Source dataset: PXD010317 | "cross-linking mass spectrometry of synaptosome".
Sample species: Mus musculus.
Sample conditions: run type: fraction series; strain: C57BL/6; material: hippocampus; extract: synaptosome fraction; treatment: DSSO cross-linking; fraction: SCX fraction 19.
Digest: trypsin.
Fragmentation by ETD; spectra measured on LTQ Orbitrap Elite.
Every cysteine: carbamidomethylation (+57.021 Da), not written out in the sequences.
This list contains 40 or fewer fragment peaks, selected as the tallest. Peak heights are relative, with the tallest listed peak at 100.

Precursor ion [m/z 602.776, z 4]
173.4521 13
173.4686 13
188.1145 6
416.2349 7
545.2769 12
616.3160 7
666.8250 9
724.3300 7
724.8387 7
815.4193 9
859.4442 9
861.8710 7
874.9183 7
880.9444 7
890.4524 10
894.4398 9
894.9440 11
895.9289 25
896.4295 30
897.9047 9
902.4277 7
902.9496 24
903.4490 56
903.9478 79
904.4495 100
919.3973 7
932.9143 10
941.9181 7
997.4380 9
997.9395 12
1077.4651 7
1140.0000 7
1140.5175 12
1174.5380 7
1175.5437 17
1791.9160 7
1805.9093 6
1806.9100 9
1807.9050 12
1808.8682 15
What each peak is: 188.11 [z2], 416.23 [c3], 545.28 [c4], 616.32 [c5], 666.83 [z12²⁺], 724.33 [z13²⁺], 815.42 [c7], 861.87 [z15²⁺], 919.40 [c16²⁺], 932.91 [z17²⁺], 997.44 [z18²⁺], 997.94 [z18²⁺ 13C], 1077.47 [c9], 1140.00 [c20²⁺]
Best hit: NQREAAQM[+15.9949]DM[+15.9949]VNDGVEDLRGK (confident, 99%)
Elemental formula: C94H158N32O38S2
Monoisotopic mass: 2407.0856 Da
Protein match: Glutathione S-transferase P 1 (Gstp1, P19157)
Order not shown by the fragments: N1-R3, M10-E16, D17-R19